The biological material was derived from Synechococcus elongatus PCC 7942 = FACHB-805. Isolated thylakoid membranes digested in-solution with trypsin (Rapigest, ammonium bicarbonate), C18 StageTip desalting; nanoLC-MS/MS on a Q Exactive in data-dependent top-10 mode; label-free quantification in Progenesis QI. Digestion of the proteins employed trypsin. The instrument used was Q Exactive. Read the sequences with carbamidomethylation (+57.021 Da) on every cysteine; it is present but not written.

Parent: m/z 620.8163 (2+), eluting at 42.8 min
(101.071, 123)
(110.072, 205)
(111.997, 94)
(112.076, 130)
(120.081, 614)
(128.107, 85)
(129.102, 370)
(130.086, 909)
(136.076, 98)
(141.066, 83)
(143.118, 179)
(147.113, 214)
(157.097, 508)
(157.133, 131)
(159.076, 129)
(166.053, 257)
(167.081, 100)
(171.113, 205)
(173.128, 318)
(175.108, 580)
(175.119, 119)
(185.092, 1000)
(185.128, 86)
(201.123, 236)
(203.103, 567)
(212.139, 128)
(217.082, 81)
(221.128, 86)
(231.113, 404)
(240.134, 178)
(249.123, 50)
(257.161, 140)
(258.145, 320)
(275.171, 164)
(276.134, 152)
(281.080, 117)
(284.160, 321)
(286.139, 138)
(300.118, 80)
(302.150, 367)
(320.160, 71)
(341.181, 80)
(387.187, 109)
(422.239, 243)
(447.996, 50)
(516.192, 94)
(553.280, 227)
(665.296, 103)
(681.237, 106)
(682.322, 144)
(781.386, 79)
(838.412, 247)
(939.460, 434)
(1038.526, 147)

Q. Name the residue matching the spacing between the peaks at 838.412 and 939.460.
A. That is a gap of 101.048, so it matches threonine (T) (residue mass 101.048).

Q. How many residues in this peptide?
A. Length: 11 residues.

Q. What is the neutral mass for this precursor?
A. The m/z less the proton mass (1.00728), all multiplied by 2, is 1239.618 Da.

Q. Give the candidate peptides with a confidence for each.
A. TTVTGVEMFQK, almost certain, 99%

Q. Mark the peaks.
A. 147.113 -> y1 | 275.171 -> y2 | 422.239 -> y3 | 553.280 -> y4 | 682.322 -> y5 | 781.386 -> y6 | 838.412 -> y7 | 939.460 -> y8 | 1038.526 -> y9 | 203.103 -> b2 | 129.102 -> y1-H2O | 130.086 -> y1-NH3 | 257.161 -> y2-H2O | 258.145 -> y2-NH3 | 665.296 -> y5-NH3 | 185.092 -> b2-H2O | 284.160 -> b3-H2O | 175.108 -> a2 | 141.066 -> int. TG-H2O | 157.097 -> int. GV | 159.076 -> int. TG | 173.128 -> int. TV-CO | 201.123 -> int. TV | 276.134 -> int. FQ | 286.139 -> int. GVE | 387.187 -> int. TGVE | 101.071 -> imm Q | 120.081 -> imm F

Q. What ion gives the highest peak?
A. m/z 185.092 = b2-H2O; the first 2 residues (TT), charge 1+ after loss of water.